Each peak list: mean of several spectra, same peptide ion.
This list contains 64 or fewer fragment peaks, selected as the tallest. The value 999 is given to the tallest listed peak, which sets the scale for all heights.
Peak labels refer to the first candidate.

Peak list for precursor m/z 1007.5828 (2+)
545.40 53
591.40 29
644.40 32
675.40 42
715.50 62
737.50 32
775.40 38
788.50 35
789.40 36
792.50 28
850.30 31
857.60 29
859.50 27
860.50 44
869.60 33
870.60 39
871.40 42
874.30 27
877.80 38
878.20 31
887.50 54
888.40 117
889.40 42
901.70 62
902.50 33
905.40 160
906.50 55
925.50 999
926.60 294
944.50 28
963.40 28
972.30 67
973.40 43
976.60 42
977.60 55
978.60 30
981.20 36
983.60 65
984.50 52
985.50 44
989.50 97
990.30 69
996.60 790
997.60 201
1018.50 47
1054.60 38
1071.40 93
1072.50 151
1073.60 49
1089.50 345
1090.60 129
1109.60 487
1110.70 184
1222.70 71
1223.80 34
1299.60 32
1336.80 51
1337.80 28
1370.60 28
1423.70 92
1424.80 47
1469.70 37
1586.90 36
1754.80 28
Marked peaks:
* 545.40 = y5
* 644.40 = y6 +V
* 715.50 = y7 +A
* 925.50 = y9 +PI
* 996.60 = y10 +A
* 1109.60 = y11 +L
* 1222.70 = y12 +L
* 1336.80 = y13 +N
* 1423.70 = y14 +S
* 1586.90 = y15 +Y
* 905.40 = b8
* 1018.50 = b9 +L
* 1089.50 = b10 +A
* 1299.60 = b12 +PI
* 1370.60 = b13 +A
* 1469.70 = b14 +V
* 1754.80 = b17 +DAV
* 775.40 = b7-NH3
* 887.50 = b8-H2O
* 888.40 = b8-NH3
* 1071.40 = b10-H2O
* 1072.50 = b10-NH3
* 889.40 = b8-NH3 M+1
* 906.50 = b8 M+1
* 926.60 = y9 M+1
* 997.60 = y10 M+1
* 1073.60 = b10-NH3 M+1
* 1090.60 = b10 M+1
* 1110.70 = y11 M+1
* 1223.80 = y12 M+1
* 1337.80 = y13 M+1
* 1424.80 = y14 M+1
Likeliest peptide: IVSQYSNLLAPIAVDAVLK [near certain]
Mods: none | Explained intensity: 78% | Cleavages seen: 11 of 18 | Source protein: T-complex protein 1 subunit delta (cct4, P50999) | Protein positions: 162-180 | Residues the ladder does not order: I1-Q4, P11-I12, D15-V17, L18-K19

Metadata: This sample is of Schizosaccharomyces pombe origin. Fragmentation mode: CID. Low-resolution MS/MS; allow 0.5 m/z on fragment masses.